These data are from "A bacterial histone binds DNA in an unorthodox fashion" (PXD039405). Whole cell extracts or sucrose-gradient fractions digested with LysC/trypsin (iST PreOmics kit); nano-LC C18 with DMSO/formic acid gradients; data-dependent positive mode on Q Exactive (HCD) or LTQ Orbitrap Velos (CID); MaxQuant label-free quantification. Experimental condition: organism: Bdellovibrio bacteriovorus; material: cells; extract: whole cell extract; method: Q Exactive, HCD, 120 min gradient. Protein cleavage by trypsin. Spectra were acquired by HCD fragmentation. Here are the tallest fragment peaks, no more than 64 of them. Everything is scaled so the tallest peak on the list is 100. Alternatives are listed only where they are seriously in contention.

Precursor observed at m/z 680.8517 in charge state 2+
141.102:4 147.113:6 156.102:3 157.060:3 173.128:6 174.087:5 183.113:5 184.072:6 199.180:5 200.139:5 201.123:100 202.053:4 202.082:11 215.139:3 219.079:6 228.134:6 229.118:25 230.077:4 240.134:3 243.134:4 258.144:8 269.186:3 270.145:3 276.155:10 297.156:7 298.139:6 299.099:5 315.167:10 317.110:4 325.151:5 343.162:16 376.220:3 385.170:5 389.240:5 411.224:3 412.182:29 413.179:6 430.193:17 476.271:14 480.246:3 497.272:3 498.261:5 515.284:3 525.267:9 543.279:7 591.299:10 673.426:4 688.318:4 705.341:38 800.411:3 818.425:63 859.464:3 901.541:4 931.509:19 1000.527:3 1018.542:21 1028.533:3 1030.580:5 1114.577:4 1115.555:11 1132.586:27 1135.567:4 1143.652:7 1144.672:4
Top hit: DINSLINDSIEK
Estimated probability: 99%
Alternatives: none
Modifications: none; Formula: C57H97N15O23; Precursor error: +0.5 ppm; Explained intensity: 82%; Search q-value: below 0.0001; Protein match: Chemotaxis protein (B9G79_06760, A0A1Z3N797); Species: Bdellovibrio bacteriovorus; Measured neutral mass: 1359.689 Da; Residues whose order the peaks leave open: D1-I2
Fragment annotation: y1 (147.113); int NS-CO (174.087); int NS-H2O (184.072); int IN-CO (200.139); a2 (201.123); int NS (202.082); int IE-CO (215.139); int IN (228.134); b2 (229.118); int ND (230.077); int IE (243.134); y2-H2O (258.144); y2 (276.155); int NDS-H2O (299.099); a3 (315.167); int NDS (317.110); b3-H2O (325.151); b3 (343.162); y3 (389.240); b4-H2O (412.182); b4 (430.193); y4 (476.271); a5 (515.284); b5-H2O (525.267); b5 (543.279); y5 (591.299); y6-NH3 (688.318); y6 (705.341); y7-H2O (800.411); y7 (818.425); y8 (931.509); y9-H2O (1000.527); y9 (1018.542); y10-H2O (1114.577); y10-NH3 (1115.555); y10 (1132.586)